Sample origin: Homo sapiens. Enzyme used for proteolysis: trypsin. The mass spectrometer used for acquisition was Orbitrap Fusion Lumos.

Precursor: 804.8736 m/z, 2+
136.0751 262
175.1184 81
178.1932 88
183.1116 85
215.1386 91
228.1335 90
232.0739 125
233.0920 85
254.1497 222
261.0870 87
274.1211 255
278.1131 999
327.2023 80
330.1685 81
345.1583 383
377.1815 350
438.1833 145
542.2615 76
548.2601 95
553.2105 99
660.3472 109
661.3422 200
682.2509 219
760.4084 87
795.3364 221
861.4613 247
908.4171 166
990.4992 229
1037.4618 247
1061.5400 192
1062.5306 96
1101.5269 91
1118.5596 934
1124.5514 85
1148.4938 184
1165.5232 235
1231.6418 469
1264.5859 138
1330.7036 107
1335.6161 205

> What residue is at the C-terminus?
K, lysine.

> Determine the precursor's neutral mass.
Result 1607.733 Da; calc: (m/z − 1.00728) × 2.

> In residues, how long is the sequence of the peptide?
Peptide length = 13 residues.

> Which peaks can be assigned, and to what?
438.1833: y3 +C(cam)MK, 553.2105: y4 +D, 682.2509: y5 +E, 795.3364: y6 +I, 908.4171: y7 +I, 1037.4618: y8 +E, 1165.5232: y9 +Q, 1264.5859: y10 +V, 1335.6161: y11 +A, 274.1211: b2 +IC(cam), 345.1583: b3 +A, 1148.4938: y9-NH3

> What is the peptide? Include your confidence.
#1 IC(cam)AVQEIIEDC(cam)MK (0.99)
Further peaks fit a co-eluting peptide: YNVLGAETVLNQMR (2+), giving 175.1184: y1, 278.1131: b2, 377.1815: b3, 548.2601: y4, 661.3422: y5, 760.4084: y6, 861.4613: y7, 990.4992: y8, 1061.5400: y9, 1118.5596: y10, 1231.6418: y11, 1330.7036: y12